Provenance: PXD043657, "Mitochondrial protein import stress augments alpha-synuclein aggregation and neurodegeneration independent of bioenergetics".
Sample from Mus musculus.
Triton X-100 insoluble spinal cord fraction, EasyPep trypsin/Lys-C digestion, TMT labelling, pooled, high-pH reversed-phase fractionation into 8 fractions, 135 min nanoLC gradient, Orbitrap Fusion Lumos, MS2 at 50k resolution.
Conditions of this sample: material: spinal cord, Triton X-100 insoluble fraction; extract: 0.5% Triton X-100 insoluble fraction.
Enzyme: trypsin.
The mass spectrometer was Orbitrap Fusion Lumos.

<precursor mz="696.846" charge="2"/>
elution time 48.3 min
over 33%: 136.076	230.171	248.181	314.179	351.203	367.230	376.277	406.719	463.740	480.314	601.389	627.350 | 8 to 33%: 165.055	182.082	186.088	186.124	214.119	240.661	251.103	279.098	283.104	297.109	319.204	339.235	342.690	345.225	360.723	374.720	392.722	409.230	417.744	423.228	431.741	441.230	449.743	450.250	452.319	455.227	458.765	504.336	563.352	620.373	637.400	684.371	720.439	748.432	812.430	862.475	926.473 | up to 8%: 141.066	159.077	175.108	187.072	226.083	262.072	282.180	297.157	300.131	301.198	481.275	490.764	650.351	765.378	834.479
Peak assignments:
182.082: y_1 +Y
297.109: y_2 +D
367.230: b_1 +[TMT6plex]-H
480.314: b_2 +I
627.350: b_3 +M[Oxidation]
684.371: b_4 +G
812.430: b_5 +Q
406.719: b_5++
926.473: b_6 +N
463.740: b_6++
279.098: y_2-H2O
563.352: b_3-CH4SO
620.373: b_4-CH4SO
748.432: b_5-CH4SO
862.475: b_6-CH4SO
455.227: b_6-NH3++
339.235: a_1
452.319: a_2
300.131: internal GQN
136.076: imm. Y
230.171: tag ion
Ranked matches:
1) [TMT6plex]-HIM[Oxidation]GQNVADY 0.99
Chemical formula: C57[13C]4H94N15[15N]O19S | Calculated monoisotopic mass: 1391.6706 Da | Intensity explained: 49% | From protein: Large ribosomal subunit protein uL18 (Rpl5, P47962) | Position in protein: 198-207 | Protein's organism: Mus musculus | Observed mass: 1391.677 Da